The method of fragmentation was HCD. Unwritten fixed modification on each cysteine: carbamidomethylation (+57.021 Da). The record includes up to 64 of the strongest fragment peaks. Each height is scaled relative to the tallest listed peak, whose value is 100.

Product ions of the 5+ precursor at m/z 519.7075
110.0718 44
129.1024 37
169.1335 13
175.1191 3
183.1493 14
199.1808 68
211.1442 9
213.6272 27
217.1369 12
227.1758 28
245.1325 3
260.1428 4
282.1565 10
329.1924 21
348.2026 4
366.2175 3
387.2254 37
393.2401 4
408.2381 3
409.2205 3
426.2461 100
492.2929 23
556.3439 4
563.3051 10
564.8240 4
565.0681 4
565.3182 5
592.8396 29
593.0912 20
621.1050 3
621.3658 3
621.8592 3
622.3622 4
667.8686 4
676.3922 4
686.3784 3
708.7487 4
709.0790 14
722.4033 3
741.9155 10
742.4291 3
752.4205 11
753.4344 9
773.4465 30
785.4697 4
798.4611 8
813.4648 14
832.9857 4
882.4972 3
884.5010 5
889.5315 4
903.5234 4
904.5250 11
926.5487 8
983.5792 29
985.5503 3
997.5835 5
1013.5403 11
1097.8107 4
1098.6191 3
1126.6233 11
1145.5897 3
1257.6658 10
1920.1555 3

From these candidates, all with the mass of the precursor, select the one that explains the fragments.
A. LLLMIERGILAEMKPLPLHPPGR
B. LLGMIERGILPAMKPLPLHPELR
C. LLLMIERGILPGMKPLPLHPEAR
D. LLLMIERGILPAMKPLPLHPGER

The peptide is LLLMIERGILAEMKPLPLHPPGR (A).

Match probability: 99%
Fragment ions: {"y(1)": 175.12, "y(3)": 329.19, "y(4)": 426.25, "y(4)++": 213.63, "y(5)": 563.31, "y(5)++": 282.16, "y(6)": 676.39, "y(7)": 773.45, "y(7)++": 387.23, "y(9)": 983.58, "y(9)++": 492.29, "y(10)++": 556.34, "y(11)++": 621.86, "y(12)++": 686.38, "y(19)+++": 708.75, "y(20)+++": 752.42, "b(2)": 227.18, "b(8)": 926.55, "b(13)++": 742.43, "y(4)-H2O": 408.24, "y(4)-NH3": 409.22, "a(2)": 199.18, "internal PL-CO": 183.15, "internal PL": 211.14, "internal LM-CO": 217.14, "internal LM": 245.13, "internal MK": 260.14, "internal PLH": 348.20, "H immonium": 110.07, "y(11)++ M+1": 622.36}